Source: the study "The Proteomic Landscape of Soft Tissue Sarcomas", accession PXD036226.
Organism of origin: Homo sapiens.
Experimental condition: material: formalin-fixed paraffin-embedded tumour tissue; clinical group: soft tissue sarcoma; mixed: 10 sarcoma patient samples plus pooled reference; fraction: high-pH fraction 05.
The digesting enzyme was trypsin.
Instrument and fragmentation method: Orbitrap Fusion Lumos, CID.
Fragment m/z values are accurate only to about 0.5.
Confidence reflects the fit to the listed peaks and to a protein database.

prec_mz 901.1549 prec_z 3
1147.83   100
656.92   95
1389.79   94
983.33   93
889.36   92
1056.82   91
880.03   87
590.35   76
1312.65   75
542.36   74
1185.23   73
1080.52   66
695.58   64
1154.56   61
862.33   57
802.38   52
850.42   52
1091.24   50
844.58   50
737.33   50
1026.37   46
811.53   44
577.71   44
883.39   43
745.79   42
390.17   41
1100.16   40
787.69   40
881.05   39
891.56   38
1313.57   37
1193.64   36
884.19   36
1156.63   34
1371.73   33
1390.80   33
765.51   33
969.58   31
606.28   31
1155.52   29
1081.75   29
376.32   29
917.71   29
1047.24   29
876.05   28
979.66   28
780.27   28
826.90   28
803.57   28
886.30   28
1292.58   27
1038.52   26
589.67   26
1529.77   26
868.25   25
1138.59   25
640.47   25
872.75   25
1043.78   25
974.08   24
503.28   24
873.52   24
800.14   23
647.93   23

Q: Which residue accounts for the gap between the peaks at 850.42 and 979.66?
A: The spacing comes out at 129.24. That corresponds to glutamate (E), residue mass 129.04.

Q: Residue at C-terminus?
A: R = arginine.

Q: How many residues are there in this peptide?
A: The peptide is 25 residues long.

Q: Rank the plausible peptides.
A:
1. [TMT6plex]-LAPEEEAGGAGTPVITEIFSLGGTR (confidence 0.99)

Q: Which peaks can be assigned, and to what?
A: y4 (390.17), y5 (503.28), y6 (590.35), b4 (640.47), b12-H2O²⁺ (647.93), b12²⁺ (656.92), y13²⁺ (695.58), y7 (737.33), y14²⁺ (745.79), b15-H2O²⁺ (802.38), b15²⁺ (811.53), y8 (850.42), b16²⁺ (862.33), b17-H2O²⁺ (917.71), b7 (969.58), b18-H2O²⁺ (974.08), y9 (979.66), b18²⁺ (983.33), b8 (1026.37), b19²⁺ (1056.82), y10 (1080.52), b20-H2O²⁺ (1091.24), b20²⁺ (1100.16), b10 (1154.56), b10 13C (1155.52), b21²⁺ (1156.63), b22²⁺ (1185.23), y11 (1193.64), y12 (1292.58), b12 (1312.65), b12 13C (1313.57), y13 (1389.79), y13 13C (1390.80), y15-H2O (1529.77)

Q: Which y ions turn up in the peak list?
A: y4, y5, y6, y7, y8, y9, y10, y11, y12, y13 and y14.

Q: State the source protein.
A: Methyl-CpG-binding domain protein 1 (MBD1, Q9UIS9), residues 559 to 583.

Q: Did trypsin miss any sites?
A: It has none.